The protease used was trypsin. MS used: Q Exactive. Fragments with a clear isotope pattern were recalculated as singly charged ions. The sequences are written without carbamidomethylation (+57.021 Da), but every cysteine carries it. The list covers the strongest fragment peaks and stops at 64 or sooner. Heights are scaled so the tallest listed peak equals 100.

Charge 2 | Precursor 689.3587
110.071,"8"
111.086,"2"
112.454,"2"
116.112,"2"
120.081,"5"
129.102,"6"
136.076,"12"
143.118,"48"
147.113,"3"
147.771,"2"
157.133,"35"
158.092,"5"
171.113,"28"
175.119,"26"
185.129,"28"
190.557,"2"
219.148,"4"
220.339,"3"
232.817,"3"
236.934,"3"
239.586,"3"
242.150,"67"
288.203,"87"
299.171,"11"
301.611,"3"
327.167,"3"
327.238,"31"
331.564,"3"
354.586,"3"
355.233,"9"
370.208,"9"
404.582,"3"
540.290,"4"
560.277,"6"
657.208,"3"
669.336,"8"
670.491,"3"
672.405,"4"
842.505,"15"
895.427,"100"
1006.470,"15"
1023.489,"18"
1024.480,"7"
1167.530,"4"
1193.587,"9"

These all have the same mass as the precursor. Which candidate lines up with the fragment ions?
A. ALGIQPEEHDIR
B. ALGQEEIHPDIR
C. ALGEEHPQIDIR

Option A.

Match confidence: 0.99
Labelled peaks: 895.427: y7, 288.203: y2, 242.150: b3, 143.118: int LG-CO, 157.133: a2, 327.238: a4, 171.113: int LG, 185.129: b2, 175.119: y1, 1023.489: y8, 1006.470: y8-NH3, 299.171: int GIQ, 1193.587: y10, 355.233: b4, 110.071: imm. H, 669.336: y5, 560.277: y9-NH3++, 158.092: y1-NH3, 540.290: y4